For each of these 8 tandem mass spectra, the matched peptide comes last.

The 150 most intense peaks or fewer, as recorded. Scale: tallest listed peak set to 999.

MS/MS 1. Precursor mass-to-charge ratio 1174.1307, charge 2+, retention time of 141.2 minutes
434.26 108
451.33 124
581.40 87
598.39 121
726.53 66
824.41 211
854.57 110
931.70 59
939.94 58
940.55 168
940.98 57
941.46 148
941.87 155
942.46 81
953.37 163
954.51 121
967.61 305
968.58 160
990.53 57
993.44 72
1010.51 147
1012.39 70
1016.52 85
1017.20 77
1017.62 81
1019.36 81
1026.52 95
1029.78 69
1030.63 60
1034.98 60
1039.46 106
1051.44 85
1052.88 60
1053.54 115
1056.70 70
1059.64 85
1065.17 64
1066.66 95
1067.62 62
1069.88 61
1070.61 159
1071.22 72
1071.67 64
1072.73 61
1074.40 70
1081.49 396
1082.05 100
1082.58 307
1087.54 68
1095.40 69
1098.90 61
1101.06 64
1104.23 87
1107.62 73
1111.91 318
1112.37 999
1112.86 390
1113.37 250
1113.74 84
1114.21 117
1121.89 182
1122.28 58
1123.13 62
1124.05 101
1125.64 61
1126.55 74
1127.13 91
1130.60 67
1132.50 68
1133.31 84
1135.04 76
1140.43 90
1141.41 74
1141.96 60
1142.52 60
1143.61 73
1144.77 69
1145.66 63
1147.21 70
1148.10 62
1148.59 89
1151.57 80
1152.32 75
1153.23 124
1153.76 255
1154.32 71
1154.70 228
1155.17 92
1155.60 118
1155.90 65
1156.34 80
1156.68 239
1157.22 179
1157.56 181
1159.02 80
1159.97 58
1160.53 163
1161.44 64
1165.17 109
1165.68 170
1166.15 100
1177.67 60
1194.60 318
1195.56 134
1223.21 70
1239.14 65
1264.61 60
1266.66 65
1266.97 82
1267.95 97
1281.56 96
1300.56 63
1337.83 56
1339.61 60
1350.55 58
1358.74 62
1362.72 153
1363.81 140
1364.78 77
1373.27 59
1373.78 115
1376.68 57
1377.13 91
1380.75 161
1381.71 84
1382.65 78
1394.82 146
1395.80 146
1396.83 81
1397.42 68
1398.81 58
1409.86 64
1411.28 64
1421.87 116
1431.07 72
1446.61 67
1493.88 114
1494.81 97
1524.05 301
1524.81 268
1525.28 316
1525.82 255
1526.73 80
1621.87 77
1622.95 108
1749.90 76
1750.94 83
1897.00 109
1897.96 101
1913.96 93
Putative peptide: [iTRAQ8plex]-EFNEEGALSVLQQFK[iTRAQ8plex] (99%)
Explained intensity: 30%
Order not shown by the fragments: F2-E4
Assigned peaks:
| m/z | ion |
|---|---|
| 434.26 | b1 |
| 451.33 | y1 |
| 581.40 | b2 or y2-17 |
| 598.39 | y2 |
| 726.53 | y3 |
| 824.41 | b4 |
| 854.57 | y4 |
| 953.37 | b5 |
| 954.51 | b5 isotope |
| 967.61 | y5 |
| 968.58 | y5 isotope |
| 993.44 | b6-17 |
| 1010.51 | b6 |
| 1053.54 | a7 |
| 1066.66 | y6 |
| 1067.62 | y6 isotope |
| 1081.49 | b7 |
| 1153.76 | y7 |
| 1165.17 | precursor-18^2 |
| 1177.67 | b8-17 |
| 1194.60 | b8 |
| 1195.56 | b8 isotope |
| 1264.61 | b9-17 |
| 1281.56 | b9 |
| 1337.83 | y9 |
| 1362.72 | b10-18 |
| 1363.81 | b10-18 isotope |
| 1380.75 | b10 |
| 1381.71 | b10 isotope |
| 1394.82 | y10 |
| 1395.80 | y10 isotope |
| 1493.88 | b11 |
| 1494.81 | b11 isotope |
| 1524.05 | y11 |
| 1621.87 | b12 |
| 1897.00 | b14 |
| 1897.96 | b14 isotope |
| 1913.96 | y14 |

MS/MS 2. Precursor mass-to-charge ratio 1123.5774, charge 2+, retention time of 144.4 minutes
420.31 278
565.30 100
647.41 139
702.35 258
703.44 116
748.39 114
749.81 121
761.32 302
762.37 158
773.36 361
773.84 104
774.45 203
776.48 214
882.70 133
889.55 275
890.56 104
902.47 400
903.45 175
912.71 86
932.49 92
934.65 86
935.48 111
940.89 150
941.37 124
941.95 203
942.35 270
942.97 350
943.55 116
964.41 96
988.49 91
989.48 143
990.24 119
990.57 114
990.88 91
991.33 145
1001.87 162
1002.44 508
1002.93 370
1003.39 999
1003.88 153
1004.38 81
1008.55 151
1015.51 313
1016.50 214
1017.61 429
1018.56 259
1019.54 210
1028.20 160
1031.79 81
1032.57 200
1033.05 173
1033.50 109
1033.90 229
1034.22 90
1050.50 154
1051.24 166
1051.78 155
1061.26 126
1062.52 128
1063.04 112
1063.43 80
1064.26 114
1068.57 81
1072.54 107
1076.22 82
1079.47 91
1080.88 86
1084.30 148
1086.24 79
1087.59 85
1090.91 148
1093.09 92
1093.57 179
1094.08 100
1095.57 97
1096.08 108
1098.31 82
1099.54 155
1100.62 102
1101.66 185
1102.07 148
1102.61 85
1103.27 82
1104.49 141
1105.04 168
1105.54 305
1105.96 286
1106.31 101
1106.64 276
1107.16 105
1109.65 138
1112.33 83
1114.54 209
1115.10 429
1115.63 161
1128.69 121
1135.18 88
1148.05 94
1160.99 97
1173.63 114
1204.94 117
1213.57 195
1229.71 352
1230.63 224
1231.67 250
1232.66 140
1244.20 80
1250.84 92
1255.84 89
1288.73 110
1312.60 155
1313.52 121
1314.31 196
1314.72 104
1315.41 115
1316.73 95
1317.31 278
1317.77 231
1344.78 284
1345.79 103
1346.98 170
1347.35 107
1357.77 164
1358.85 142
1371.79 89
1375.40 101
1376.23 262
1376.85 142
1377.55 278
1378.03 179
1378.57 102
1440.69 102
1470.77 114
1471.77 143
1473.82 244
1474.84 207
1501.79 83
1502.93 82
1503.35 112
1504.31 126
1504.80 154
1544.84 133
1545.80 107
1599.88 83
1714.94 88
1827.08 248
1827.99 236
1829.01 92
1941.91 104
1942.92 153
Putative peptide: [iTRAQ8plex]-DLNELQTLIEAHFENR (99%)
Explained intensity: 29%
Protein: Troponin T, cardiac muscle (Tnnt2, P50753)
Residues: 110-125
Order not shown by the fragments: L2-N3, F13-R16
Assigned peaks:
| m/z | ion |
|---|---|
| 420.31 | b1 |
| 565.30 | y4 |
| 647.41 | b3 |
| 702.35 | y5 |
| 703.44 | y5 isotope |
| 773.36 | y6 |
| 776.48 | b4 |
| 889.55 | b5 |
| 890.56 | b5 isotope |
| 902.47 | y7 |
| 903.45 | y7 isotope |
| 1015.51 | y8 |
| 1016.50 | y8 isotope |
| 1017.61 | b6 |
| 1018.56 | b6 isotope |
| 1101.66 | b7-17 |
| 1114.54 | precursor-18^2 |
| 1128.69 | y9 |
| 1229.71 | y10 |
| 1230.63 | y10 isotope |
| 1231.67 | b8 |
| 1232.66 | b8 isotope |
| 1344.78 | b9 |
| 1345.79 | b9 isotope |
| 1357.77 | y11 |
| 1358.85 | y11 isotope |
| 1470.77 | y12 |
| 1473.82 | b10 |
| 1474.84 | b10 isotope |
| 1544.84 | b11 |
| 1545.80 | b11 isotope |
| 1599.88 | y13 |
| 1827.08 | y15 |
| 1827.99 | y15 isotope |

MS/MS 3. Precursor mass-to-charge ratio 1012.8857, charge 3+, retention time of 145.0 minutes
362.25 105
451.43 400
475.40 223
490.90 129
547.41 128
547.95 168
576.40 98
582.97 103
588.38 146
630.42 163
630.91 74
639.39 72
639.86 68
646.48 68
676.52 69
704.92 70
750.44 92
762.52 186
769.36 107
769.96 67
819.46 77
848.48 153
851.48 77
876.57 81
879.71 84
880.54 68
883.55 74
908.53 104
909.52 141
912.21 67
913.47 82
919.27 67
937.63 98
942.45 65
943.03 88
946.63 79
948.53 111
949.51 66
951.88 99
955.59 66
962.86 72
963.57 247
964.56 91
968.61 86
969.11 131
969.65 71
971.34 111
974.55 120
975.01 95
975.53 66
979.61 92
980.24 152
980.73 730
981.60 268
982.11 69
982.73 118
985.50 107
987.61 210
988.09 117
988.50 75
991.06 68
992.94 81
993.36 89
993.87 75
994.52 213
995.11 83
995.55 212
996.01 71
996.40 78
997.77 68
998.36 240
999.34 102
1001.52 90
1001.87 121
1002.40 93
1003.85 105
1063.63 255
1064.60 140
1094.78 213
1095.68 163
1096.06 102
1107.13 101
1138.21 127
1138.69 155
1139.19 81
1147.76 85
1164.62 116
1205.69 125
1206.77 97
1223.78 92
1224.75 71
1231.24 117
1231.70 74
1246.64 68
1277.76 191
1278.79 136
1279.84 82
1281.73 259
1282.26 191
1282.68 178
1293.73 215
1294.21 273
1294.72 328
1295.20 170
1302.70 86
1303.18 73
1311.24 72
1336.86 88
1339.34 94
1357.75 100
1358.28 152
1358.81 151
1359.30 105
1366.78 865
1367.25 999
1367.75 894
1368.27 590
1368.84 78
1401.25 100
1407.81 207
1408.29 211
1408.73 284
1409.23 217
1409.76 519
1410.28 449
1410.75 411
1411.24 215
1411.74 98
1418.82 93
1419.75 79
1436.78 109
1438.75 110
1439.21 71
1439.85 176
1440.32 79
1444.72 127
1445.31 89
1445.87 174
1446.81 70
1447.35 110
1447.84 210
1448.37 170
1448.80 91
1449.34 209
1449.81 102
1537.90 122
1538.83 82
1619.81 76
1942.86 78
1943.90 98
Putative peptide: [iTRAQ8plex]-GITWGEDTLMEYLENPK[iTRAQ8plex]K[iTRAQ8plex] (99%)
Explained intensity: 27%
Order not shown by the fragments: none
Assigned peaks:
| m/z | ion |
|---|---|
| 362.25 | b1 |
| 451.43 | y1 |
| 475.40 | b2 |
| 490.90 | y3^2 |
| 547.95 | y4^2 |
| 576.40 | b3 |
| 630.42 | b9-18^2 |
| 639.39 | b9^2 |
| 704.92 | b10^2 |
| 762.52 | b4 |
| 769.36 | b11^2 |
| 819.46 | b5 |
| 883.55 | y2 |
| 948.53 | b6 |
| 949.51 | b6 isotope |
| 980.73 | y3 |
| 981.60 | y3 isotope |
| 987.61 | y11^2 |
| 1063.63 | b7 |
| 1064.60 | b7 isotope |
| 1094.78 | y4 |
| 1095.68 | y4 isotope |
| 1138.21 | y14^2 |
| 1164.62 | b8 |
| 1223.78 | y5 |
| 1224.75 | y5 isotope |
| 1231.24 | y15^2 |
| 1277.76 | b9 |
| 1278.79 | b9 isotope |
| 1281.73 | y16^2 |
| 1293.73 | b17^2 |
| 1336.86 | y6 |
| 1408.73 | b10 |
| 1537.90 | b11 |
| 1538.83 | b11 isotope |
| 1942.86 | b14 |
| 1943.90 | b14 isotope |

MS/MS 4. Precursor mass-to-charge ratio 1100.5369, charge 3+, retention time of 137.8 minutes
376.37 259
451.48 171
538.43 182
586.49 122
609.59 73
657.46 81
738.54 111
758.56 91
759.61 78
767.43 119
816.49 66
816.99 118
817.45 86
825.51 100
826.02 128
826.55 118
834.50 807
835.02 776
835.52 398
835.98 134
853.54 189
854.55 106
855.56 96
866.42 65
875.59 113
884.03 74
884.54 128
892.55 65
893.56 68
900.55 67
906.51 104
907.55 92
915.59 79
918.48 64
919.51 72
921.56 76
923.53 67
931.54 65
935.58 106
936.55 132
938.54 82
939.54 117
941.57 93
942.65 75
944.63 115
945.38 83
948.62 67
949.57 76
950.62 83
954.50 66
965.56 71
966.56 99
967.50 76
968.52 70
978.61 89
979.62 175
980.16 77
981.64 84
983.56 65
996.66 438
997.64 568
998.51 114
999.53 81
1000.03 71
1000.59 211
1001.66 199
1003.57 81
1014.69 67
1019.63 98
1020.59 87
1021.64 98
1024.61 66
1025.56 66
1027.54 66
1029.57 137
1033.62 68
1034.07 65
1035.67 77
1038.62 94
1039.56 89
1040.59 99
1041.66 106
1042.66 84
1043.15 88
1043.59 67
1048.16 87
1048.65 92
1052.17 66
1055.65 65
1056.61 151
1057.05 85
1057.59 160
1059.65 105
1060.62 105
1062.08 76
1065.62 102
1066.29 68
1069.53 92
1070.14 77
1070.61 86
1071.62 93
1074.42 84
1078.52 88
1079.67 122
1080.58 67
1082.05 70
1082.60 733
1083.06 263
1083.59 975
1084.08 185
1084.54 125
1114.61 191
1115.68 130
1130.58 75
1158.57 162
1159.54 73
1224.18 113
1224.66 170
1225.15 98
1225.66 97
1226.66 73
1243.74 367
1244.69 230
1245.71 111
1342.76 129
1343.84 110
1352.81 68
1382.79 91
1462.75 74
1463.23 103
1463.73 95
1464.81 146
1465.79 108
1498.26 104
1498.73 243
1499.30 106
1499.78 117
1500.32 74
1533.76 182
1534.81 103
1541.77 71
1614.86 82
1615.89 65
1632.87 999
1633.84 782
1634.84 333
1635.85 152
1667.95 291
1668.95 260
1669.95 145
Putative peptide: [iTRAQ8plex]-APLATGEDDDDEVPDLVENFDEASK[iTRAQ8plex] (99%)
Explained intensity: 34%
Order not shown by the fragments: P2-L3, G6-E7, P14-L16
Assigned peaks:
| m/z | ion |
|---|---|
| 376.37 | b1 |
| 451.48 | y1 |
| 538.43 | y2 |
| 586.49 | b3 |
| 609.59 | y3 |
| 657.46 | b4 |
| 738.54 | y4 |
| 758.56 | b5 |
| 767.43 | b12^2 |
| 816.99 | b13^2 |
| 834.50 | y12^2 |
| 853.54 | y5 |
| 854.55 | y5 isotope |
| 884.03 | y13^2 |
| 944.63 | b7 |
| 948.62 | y14^2 |
| 979.62 | b16^2 |
| 983.56 | y6-17 |
| 1000.59 | y6 |
| 1041.66 | b8-18 |
| 1042.66 | b8-18 isotope |
| 1059.65 | b8 |
| 1114.61 | y7 |
| 1115.68 | y7 isotope |
| 1224.18 | b20^2 |
| 1243.74 | y8 |
| 1244.69 | y8 isotope |
| 1342.76 | y9 |
| 1343.84 | y9 isotope |
| 1462.75 | y24^2 |
| 1533.76 | b12 |
| 1534.81 | b12 isotope |
| 1614.86 | b13-18 |
| 1615.89 | b13-18 isotope |
| 1632.87 | b13 |
| 1633.84 | b13 isotope |
| 1667.95 | y12 |
| 1668.95 | y12 isotope |

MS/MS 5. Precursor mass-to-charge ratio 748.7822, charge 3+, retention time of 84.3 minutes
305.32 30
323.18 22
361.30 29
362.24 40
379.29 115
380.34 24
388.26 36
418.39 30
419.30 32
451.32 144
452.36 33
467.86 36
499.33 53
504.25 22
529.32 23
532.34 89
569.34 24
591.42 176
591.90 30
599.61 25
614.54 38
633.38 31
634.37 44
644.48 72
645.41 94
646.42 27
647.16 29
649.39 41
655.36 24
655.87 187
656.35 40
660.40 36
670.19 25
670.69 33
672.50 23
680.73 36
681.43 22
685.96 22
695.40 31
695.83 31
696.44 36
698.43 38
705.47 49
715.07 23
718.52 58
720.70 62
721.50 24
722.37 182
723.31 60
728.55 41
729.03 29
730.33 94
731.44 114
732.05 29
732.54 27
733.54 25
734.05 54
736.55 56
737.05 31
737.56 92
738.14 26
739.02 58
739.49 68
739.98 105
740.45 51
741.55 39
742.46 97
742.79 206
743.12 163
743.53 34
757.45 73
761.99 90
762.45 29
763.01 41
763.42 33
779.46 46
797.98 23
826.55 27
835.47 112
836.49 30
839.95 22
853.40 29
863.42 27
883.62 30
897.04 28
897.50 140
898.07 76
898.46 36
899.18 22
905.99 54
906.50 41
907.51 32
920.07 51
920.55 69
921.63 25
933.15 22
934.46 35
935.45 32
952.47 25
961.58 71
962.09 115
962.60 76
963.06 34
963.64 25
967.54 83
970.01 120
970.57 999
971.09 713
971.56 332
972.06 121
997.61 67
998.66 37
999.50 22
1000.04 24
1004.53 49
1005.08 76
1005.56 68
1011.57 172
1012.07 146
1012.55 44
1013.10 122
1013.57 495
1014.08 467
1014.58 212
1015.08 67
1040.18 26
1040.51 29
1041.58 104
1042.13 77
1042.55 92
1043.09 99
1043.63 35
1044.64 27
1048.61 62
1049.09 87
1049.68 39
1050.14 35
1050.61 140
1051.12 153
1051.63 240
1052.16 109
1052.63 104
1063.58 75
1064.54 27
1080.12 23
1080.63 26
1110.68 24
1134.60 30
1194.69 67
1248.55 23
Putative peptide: [iTRAQ8plex]-TNSDIVEALNK[iTRAQ8plex]K[iTRAQ8plex] (90%)
Explained intensity: 15%
Order not shown by the fragments: T1-D4
Assigned peaks:
| m/z | ion |
|---|---|
| 451.32 | y1 |
| 452.36 | y1 isotope |
| 532.34 | b7^2 |
| 591.42 | y5^2 |
| 655.87 | y6^2 |
| 722.37 | b4 |
| 723.31 | b4 isotope |
| 742.79 | precursor-18^3 |
| 761.99 | y8^2 |
| 835.47 | b5 |
| 836.49 | b5 isotope |
| 883.62 | y2 |
| 897.50 | b11^2 |
| 934.46 | b6 |
| 997.61 | y3 |
| 998.66 | y3 isotope |
| 1063.58 | b7 |
| 1064.54 | b7 isotope |
| 1110.68 | y4 |
| 1134.60 | b8 |

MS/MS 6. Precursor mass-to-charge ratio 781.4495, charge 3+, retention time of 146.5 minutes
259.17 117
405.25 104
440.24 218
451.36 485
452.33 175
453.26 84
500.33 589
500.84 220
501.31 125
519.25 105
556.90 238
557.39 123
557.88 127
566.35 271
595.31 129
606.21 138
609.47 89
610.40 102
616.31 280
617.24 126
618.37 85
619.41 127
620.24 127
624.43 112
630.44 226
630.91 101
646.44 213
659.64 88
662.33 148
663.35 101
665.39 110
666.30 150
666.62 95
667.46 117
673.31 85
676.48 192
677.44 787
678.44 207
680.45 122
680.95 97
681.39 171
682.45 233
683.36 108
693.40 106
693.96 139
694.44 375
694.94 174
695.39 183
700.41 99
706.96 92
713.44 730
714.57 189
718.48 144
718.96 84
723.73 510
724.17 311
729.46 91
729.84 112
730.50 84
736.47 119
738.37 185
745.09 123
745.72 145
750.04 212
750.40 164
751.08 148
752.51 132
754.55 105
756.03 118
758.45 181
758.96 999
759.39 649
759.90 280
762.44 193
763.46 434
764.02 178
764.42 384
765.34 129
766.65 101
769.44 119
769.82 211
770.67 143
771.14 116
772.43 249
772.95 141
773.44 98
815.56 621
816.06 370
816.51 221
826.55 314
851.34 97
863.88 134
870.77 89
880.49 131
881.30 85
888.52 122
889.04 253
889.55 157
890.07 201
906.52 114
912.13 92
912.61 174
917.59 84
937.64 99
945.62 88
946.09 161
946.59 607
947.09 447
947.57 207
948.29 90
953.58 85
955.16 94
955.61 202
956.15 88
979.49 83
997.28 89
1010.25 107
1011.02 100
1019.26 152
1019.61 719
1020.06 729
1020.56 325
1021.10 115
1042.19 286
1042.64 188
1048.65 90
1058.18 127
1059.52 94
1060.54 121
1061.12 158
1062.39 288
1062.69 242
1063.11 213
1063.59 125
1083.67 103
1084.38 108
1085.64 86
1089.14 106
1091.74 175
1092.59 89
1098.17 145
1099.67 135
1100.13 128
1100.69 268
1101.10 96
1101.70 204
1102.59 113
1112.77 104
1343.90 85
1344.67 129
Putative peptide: [iTRAQ8plex]-FK[iTRAQ8plex]DIFQEIFDK[iTRAQ8plex] (99%)
Explained intensity: 20%
Protein: Isocitrate dehydrogenase [NADP], mitochondrial (Idh2, P56574)
Residues: 262-272
Order not shown by the fragments: K2-D3
Assigned peaks:
| m/z | ion |
|---|---|
| 451.36 | y1 |
| 500.33 | b3^2 |
| 566.35 | y2 |
| 630.44 | b5^2 |
| 694.44 | b6^2 |
| 713.44 | y3 |
| 714.57 | y3 isotope |
| 758.96 | b7^2 |
| 815.56 | b8^2 |
| 826.55 | y4 |
| 889.04 | b9^2 |
| 946.09 | y10^2 |
| 955.61 | y5 |
| 1083.67 | y6 |
| 1112.77 | b4 |
| 1343.90 | y8 |

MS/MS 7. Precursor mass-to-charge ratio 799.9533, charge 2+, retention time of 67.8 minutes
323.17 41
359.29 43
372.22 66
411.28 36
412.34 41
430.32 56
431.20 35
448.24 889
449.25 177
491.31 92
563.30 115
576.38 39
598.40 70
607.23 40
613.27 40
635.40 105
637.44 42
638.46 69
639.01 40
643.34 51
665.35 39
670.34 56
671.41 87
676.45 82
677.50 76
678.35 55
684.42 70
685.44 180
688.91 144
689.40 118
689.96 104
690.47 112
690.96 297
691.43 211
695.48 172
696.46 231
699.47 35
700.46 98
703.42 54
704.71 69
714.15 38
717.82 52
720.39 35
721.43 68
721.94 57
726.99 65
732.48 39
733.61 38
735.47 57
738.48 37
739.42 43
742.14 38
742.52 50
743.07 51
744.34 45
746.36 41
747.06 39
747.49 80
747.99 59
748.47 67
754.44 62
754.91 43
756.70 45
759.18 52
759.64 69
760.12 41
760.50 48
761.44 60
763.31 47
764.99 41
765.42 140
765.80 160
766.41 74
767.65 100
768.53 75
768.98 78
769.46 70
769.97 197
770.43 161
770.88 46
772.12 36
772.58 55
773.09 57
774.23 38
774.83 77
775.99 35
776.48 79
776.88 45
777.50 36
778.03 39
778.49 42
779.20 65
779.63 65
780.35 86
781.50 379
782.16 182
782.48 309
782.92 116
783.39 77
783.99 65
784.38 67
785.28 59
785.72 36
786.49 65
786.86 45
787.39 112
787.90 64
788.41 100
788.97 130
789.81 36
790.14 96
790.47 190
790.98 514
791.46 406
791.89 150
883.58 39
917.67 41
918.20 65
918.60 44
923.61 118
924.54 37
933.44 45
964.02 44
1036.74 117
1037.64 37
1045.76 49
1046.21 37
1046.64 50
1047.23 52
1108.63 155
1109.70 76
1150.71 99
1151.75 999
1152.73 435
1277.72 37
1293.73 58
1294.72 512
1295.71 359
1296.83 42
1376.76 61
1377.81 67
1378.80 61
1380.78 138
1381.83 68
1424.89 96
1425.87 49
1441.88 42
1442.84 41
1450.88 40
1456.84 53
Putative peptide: [iTRAQ8plex]-WK[iTRAQ8plex]IDGSER (95%)
Explained intensity: 26%
Order not shown by the fragments: G5-E7
Assigned peaks:
| m/z | ion |
|---|---|
| 448.24 | y4 |
| 449.25 | y4 isotope |
| 491.31 | b1 |
| 563.30 | y5 |
| 676.45 | y6 |
| 790.98 | precursor-18^2 |
| 923.61 | b2 |
| 924.54 | b2 isotope |
| 1036.74 | b3 |
| 1037.64 | b3 isotope |
| 1108.63 | y7 |
| 1109.70 | y7 isotope |
| 1151.75 | b4 |
| 1152.73 | b4 isotope |
| 1277.72 | b6-18 |
| 1424.89 | b7 |
| 1425.87 | b7 isotope |

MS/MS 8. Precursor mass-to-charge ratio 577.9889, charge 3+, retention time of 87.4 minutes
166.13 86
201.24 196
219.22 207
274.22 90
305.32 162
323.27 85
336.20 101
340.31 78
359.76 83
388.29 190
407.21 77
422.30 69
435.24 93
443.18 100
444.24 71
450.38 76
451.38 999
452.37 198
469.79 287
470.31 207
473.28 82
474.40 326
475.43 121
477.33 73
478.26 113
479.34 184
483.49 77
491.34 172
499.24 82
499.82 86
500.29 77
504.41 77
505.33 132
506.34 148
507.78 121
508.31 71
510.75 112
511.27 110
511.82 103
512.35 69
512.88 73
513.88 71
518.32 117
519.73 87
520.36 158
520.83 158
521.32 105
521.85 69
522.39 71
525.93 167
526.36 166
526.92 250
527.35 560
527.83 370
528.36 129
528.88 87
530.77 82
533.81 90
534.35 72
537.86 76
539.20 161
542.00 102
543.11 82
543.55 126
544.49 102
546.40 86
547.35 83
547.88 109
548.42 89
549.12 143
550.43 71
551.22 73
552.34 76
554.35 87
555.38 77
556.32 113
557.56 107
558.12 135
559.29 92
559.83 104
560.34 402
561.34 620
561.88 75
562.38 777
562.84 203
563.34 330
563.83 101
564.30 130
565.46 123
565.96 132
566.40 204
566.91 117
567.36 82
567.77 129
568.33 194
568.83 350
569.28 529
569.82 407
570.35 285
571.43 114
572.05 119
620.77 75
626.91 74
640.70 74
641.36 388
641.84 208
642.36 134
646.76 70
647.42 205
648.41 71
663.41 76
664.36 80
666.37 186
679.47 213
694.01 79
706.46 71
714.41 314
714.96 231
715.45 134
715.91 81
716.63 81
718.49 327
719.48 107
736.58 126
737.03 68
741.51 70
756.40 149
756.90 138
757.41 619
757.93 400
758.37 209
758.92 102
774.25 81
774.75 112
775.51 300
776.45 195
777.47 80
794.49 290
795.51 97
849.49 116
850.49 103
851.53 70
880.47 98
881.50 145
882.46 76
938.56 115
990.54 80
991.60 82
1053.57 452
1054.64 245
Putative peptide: [iTRAQ8plex]-SLAAAGYDVEK[iTRAQ8plex] (99%)
Explained intensity: 25%
Protein: Histone H1.1 (H1-1, D4A3K5)
Residues: 67-77
Order not shown by the fragments: S1-L2, V9-E10
Assigned peaks:
| m/z | ion |
|---|---|
| 340.31 | y3^2 |
| 359.76 | b5^2 |
| 388.29 | b6^2 |
| 451.38 | y1 |
| 452.37 | y1 isotope |
| 469.79 | b7^2 |
| 477.33 | a2 |
| 479.34 | y5^2 |
| 505.33 | b2 |
| 507.78 | y6^2 |
| 527.35 | b8^2 |
| 534.35 | y7-18^2 |
| 543.55 | y7^2 |
| 548.42 | a3 |
| 641.36 | b10^2 |
| 647.42 | b4 |
| 648.41 | b4 isotope |
| 679.47 | y3 |
| 718.49 | b5 |
| 719.48 | b5 isotope |
| 775.51 | b6 |
| 794.49 | y4 |
| 795.51 | y4 isotope |
| 938.56 | b7 |
| 1053.57 | b8 |
| 1054.64 | b8 isotope |

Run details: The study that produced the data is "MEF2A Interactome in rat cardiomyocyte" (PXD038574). The sample was prepared from Rattus norvegicus. Experimental condition: strain: Sprague Dawley; material: primary neonatal cardiomyocytes; treatment: anti-Flag immunoprecipitation; medium: DMEM/F12 with 10% fetal bovine serum; mixed conditions: 3 Flag-MEF2A transfected and 3 non-transfected control IPs. Protease: trypsin. MS instrument: Orbitrap Fusion | fragmentation: CID. Fragments were measured at unit resolution, so match them within 0.5 m/z.